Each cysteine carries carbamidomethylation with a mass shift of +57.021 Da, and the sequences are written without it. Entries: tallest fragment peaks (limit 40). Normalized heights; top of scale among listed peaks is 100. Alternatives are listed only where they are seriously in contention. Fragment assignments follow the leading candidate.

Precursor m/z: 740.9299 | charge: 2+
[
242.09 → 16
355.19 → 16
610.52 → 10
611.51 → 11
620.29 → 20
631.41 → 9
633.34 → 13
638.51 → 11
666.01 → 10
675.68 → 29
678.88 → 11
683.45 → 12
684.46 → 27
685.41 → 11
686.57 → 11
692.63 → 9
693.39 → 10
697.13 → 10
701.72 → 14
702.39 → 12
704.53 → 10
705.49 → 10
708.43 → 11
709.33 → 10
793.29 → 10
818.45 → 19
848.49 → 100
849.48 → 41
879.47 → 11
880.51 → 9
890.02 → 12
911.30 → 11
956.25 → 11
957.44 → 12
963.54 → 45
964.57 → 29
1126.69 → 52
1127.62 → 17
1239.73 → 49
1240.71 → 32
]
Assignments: 638.51 y5, 848.49 y7 +PI, 963.54 y8 +D, 1126.69 y9 +Y, 1239.73 y10 +L, 684.46 y11++ +Q, 242.09 b2 +IQ, 355.19 b3 +L, 633.34 b5 +YD, 611.51 y10-H2O++, 702.39 a6, 620.29 y10++ or y5-H2O, 849.48 y7 13C, 964.57 y8 13C, 1127.62 y9 13C, 1240.71 y10 13C
Match: IQLYDPILQIHK
Posterior probability: 99%
Precursor mass error: +0.2 ppm; Share of listed intensity explained: 63%; Order not fixed by the main ion series: P6-I7, L8-K12

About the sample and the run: Protein cleavage by trypsin. Tandem mass spectra were obtained on LTQ Orbitrap Velos by means of CID fragmentation. Fragments were measured at unit resolution, so match them within 0.5 m/z.